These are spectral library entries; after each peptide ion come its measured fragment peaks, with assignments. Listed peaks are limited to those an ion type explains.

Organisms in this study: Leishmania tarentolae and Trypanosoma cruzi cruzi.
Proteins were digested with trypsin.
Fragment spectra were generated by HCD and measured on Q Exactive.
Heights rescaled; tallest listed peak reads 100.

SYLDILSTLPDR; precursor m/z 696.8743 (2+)
[136.076, 28] <Imm-Y>
[173.128, 5] <internal LS-CO>
[175.119, 35] <y1>
[183.149, 6] <internal LP-CO>
[201.123, 9] <internal LS>
[211.143, 3] <internal LP>
[223.108, 100] <a2>
[229.119, 9] <internal LD>
[251.102, 70] <b2>
[342.202, 8] <internal LDI>
[364.187, 10] <b3>
[370.171, 9] <y3-NH3>
[387.198, 26] <y3>
[392.182, 8] <internal YLD>
[461.204, 11] <b4-H2O>
[479.214, 31] <b4>
[500.281, 8] <y4>
[564.303, 7] <a5>
[574.286, 4] <b5-H2O>
[592.297, 6] <b5>
[601.328, 21] <y5>
[688.363, 59] <y6>
[801.448, 63] <y7>
[914.531, 18] <y8>
[1029.562, 29] <y9>
[1142.632, 16] <y10>
Confidence: confident

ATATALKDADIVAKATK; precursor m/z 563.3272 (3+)
[129.103, 83] <y1-H2O>
[130.087, 11] <y1-NH3>
[145.097, 100] <a2>
[147.113, 17] <y1>
[155.082, 61] <b2-H2O>
[157.134, 5] <internal AL-CO>
[173.092, 84] <b2>
[185.128, 5] <internal AL>
[200.140, 12] <internal AK>
[226.119, 62] <b3-H2O>
[242.186, 10] <internal LK>
[244.130, 17] <b3>
[248.161, 20] <y2>
[301.186, 5] <y3-H2O>
[319.198, 32] <y3>
[327.166, 11] <b4-H2O>
[345.178, 7] <b4>
[357.214, 9] <internal LKD>
[370.246, 6] <internal VAKA>
[398.202, 8] <b5-H2O>
[428.253, 5] <internal ALKD>
[430.194, 5] <internal KDAD>
[447.292, 18] <y4>
[500.318, 9] <y5-H2O>
[518.331, 61] <y5>
[529.299, 6] <b6>
[580.339, 5] <y11++>
[599.386, 5] <y6-H2O>
[617.400, 56] <y6>
[636.880, 6] <y12++>
[722.925, 11] <y14++>
[730.483, 11] <y7>
[758.440, 19] <y15++>
[845.508, 13] <y8>
[916.548, 11] <y9>
[958.484, 34] <b10>
[1031.574, 32] <y10>
[1071.577, 6] <b11>
[1159.669, 14] <y11>
Confidence: confident

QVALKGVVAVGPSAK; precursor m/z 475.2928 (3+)
[101.071, 10] <a1>
[129.102, 100] <y1-H2O>
[130.086, 81] <y1-NH3>
[143.118, 25] <internal VA-CO>
[147.113, 34] <y1>
[157.097, 45] <internal GV>
[159.076, 7] <internal SA>
[167.082, 11] <internal PS-H2O>
[171.113, 16] <internal VA>
[185.092, 17] <internal PS>
[200.140, 36] <a2>
[210.124, 10] <b2-H2O>
[218.150, 16] <y2>
[224.103, 9] <internal GPS-H2O>
[228.134, 9] <b2>
[242.113, 7] <internal GPS>
[281.158, 11] <b3-H2O>
[285.192, 7] <internal KGV>
[305.181, 9] <y3>
[327.202, 7] <internal GVVA>
[394.248, 9] <b4-H2O>
[402.234, 32] <y4>
[441.244, 8] <y5-H2O>
[459.256, 93] <y5>
[522.344, 9] <b5-H2O>
[558.324, 62] <y6>
[563.355, 13] <y12++>
[580.343, 14] <b6-NH3>
[629.361, 71] <y7>
[679.414, 28] <b7-NH3>
[728.430, 28] <y8>
[778.482, 9] <b8-NH3>
[849.517, 8] <b9-NH3>
[884.515, 18] <y10>
Confidence: confident

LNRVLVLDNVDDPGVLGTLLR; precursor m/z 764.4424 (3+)
[175.119, 20] <y1>
[185.092, 5] <internal DP-CO>
[185.164, 9] <internal VL-CO>
[186.124, 9] <internal NV-CO>
[213.085, 4] <internal DP>
[213.159, 6] <internal VL>
[214.117, 4] <internal NV>
[229.118, 7] <internal LD>
[230.077, 12] <internal DN>
[254.149, 19] <internal PGV>
[270.108, 6] <internal DPG>
[329.145, 6] <internal DNV>
[343.162, 9] <internal LDN>
[367.236, 3] <internal PGVL>
[384.232, 5] <b3>
[401.287, 5] <y3>
[442.230, 4] <internal VLDN>
[444.173, 4] <internal DNVD>
[483.303, 4] <b4>
[502.334, 8] <y4>
[559.355, 53] <y5>
[568.390, 5] <a5>
[596.387, 20] <b5>
[667.465, 7] <a6>
[672.440, 65] <y6>
[695.457, 36] <b6>
[771.507, 9] <y7>
[808.541, 18] <b7>
[828.531, 23] <y8>
[923.559, 22] <b8>
[925.581, 100] <y9>
[1037.610, 33] <b9>
[1040.617, 14] <y10>
[1155.636, 34] <y11>
[1251.711, 8] <b11>
[1349.714, 6] <b12-NH3>
[1366.739, 38] <b12>
Confidence: confident

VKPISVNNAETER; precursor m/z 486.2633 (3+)
[102.055, 11] <Imm-E>
[129.112, 9] <Imm-R>
[158.092, 13] <y1-NH3>
[159.113, 15] <internal SV-CO>
[175.119, 62] <y1>
[187.108, 11] <internal SV>
[211.144, 32] <b2-NH3>
[228.171, 31] <b2>
[229.093, 11] <internal NN>
[231.098, 7] <internal ET>
[280.166, 9] <internal PIS-H2O>
[298.177, 28] <internal PIS>
[304.162, 11] <y2>
[339.241, 5] <internal KPI>
[387.200, 5] <y3-H2O>
[397.248, 6] <internal PISV>
[405.210, 76] <y3>
[511.288, 10] <internal PISVN>
[516.241, 19] <y4-H2O>
[525.341, 11] <b5>
[534.253, 100] <y4>
[605.290, 39] <y5>
[624.404, 7] <b6>
[625.330, 14] <internal PISVNN>
[679.353, 7] <y12++>
[702.304, 9] <y6-NH3>
[719.332, 29] <y6>
[738.456, 9] <b7>
[816.343, 20] <y7-NH3>
[833.371, 17] <y7>
[852.491, 9] <b8>
[932.449, 5] <y8>
[1002.444, 6] <y9-NH3>
[1019.473, 17] <y9>
Confidence: confident

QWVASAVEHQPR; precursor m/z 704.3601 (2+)
[101.071, 9] <a1>
[110.072, 9] <Imm-H>
[159.091, 13] <Imm-W>
[175.119, 13] <y1>
[255.145, 4] <y2-NH3>
[272.171, 35] <y2>
[286.154, 5] <internal WV>
[287.150, 67] <a2>
[297.134, 45] <b2-H2O>
[298.115, 20] <b2-NH3>
[315.145, 50] <b2>
[396.203, 21] <b3-H2O>
[397.186, 40] <b3-NH3>
[400.229, 16] <y3>
[414.213, 25] <b3>
[467.241, 8] <b4-H2O>
[468.225, 15] <b4-NH3>
[485.247, 4] <b4>
[538.289, 6] <y10-H2O++>
[666.331, 32] <y5>
[695.353, 9] <precursor-H2O++>
[695.851, 14] <precursor-NH3++>
[765.401, 32] <y6>
[836.437, 29] <y7>
[923.468, 61] <y8>
[994.506, 100] <y9>
[1093.573, 72] <y10>
Confidence: confident